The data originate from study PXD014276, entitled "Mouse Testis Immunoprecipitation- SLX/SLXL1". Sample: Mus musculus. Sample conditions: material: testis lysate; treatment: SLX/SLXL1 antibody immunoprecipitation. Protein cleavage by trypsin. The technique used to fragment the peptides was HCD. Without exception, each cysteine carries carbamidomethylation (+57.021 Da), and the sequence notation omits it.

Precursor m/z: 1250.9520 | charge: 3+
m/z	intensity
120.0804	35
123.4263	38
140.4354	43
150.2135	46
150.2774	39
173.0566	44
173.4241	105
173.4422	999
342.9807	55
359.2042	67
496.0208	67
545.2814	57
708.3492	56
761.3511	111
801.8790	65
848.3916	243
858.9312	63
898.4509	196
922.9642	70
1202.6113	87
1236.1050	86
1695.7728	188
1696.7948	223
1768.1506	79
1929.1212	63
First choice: SEFFHLPSEVLGCVLAGLVPAGGGGTGGGEPQQWSPR
How sure: possible
Competing matches: nothing close
Fragment matches:
imm. F: 120.0804
y3: 359.2042
y4: 545.2814
b6: 761.3511
b14(2+): 801.8790
y18(2+): 848.3916
y7: 898.4509
y18: 1695.7728
b34(2+): 1696.7948